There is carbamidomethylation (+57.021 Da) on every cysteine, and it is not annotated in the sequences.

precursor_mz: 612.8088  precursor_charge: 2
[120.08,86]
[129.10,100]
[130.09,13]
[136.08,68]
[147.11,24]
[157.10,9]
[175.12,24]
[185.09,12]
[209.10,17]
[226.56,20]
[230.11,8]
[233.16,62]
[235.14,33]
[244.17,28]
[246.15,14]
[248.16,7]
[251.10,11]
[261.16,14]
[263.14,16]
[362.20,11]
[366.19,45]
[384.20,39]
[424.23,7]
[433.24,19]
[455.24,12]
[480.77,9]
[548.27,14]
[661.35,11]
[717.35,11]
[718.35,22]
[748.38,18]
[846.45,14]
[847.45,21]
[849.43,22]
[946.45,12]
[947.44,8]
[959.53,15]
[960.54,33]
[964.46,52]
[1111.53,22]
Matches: {"IFDTSLDANTK": 0.99}
Elemental formula: C53H85N13O20; Theoretical neutral mass: 1223.6034 Da; Protein: Uncharacterized protein (Ferpe_0543, H9UAY8); Neutral mass: 1223.603 Da
Peaks accounted for:
129.10 y1-18
120.08 imm F
233.16 a2
964.46 y9
147.11 y1
849.43 y8
1111.53 y10
433.24 y4
748.38 y7
548.27 y5
261.16 b2
130.09 y1-17
946.45 y9-18
362.20 y3
661.35 y6
248.16 y2

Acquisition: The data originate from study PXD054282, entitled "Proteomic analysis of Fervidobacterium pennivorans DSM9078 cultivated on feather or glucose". Sample origin: Fervidobacterium pennivorans DSM 9078. Sample details: strain: DSM 9078; genome: CP003260. The proteins underwent trypsin digestion. Instrument of acquisition: Orbitrap Exploris 480.